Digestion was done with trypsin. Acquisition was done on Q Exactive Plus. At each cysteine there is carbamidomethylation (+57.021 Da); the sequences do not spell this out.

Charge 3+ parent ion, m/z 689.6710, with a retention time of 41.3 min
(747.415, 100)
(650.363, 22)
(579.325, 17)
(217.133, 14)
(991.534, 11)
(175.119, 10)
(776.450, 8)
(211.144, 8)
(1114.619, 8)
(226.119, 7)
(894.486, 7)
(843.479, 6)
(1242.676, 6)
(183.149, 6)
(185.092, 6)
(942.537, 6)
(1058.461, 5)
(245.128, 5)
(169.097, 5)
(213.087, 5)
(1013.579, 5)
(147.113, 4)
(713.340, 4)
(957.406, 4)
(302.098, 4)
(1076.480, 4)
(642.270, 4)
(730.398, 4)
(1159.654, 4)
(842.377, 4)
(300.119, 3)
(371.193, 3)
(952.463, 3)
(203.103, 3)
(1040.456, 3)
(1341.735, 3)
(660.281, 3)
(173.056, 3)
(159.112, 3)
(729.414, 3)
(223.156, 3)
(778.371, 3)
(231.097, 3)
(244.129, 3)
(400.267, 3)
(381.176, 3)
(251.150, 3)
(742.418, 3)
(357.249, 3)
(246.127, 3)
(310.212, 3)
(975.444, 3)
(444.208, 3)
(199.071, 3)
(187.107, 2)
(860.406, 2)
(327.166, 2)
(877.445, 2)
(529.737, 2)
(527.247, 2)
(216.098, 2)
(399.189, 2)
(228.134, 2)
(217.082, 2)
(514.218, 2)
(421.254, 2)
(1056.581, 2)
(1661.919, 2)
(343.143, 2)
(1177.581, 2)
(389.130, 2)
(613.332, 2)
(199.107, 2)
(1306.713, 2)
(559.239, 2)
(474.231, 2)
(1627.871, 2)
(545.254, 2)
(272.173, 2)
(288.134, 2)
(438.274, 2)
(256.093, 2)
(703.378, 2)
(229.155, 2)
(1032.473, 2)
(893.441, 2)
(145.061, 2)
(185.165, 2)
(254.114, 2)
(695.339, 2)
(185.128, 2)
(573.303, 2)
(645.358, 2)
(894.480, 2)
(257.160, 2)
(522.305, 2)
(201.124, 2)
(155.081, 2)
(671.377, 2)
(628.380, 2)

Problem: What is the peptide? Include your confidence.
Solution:
1. ETSVDKAEDTPFPAGTFVR [99%]

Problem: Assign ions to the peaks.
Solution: 159.112 int. SV-28, 169.097 int. PA, 175.119 y1, 187.107 int. SV, 199.071 int. DT-18, 199.107 int. TP, 203.103 a2, 213.087 b2-18, 217.082 int. DT, 217.133 int. PF-28, 226.119 int. PAG, 231.097 b2, 244.129 int. DK, 245.128 int. PF, 257.160 y2-17, 300.119 b3-18, 327.166 int. PAGT, 399.189 b4-18, 421.254 y3, 444.208 int. DKAE, 514.218 b5-18, 522.305 y4, 529.737 b10-18^2, 573.303 int. PAGTFV, 579.325 y5, 650.363 y6, 695.339 y13-18^2, 713.340 b7-18, 729.414 y7-18, 730.398 y7-17, 747.415 y7, 842.377 b8-18, 860.406 b8, 877.445 y8-17, 894.486 y8, 957.406 b9-18, 975.444 b9, 991.534 y9, 1058.461 b10-18, 1076.480 b10

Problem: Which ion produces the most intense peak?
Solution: The ion at m/z 747.415 is y7, corresponding to the last 7 residues (PAGTFVR), charge 1+.

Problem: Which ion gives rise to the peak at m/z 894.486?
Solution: Peak m/z 894.486 -> y8: the last 8 residues (FPAGTFVR), charge 1+.

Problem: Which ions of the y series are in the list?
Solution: y1, y3, y4, y5, y6, y7, y8 and y9.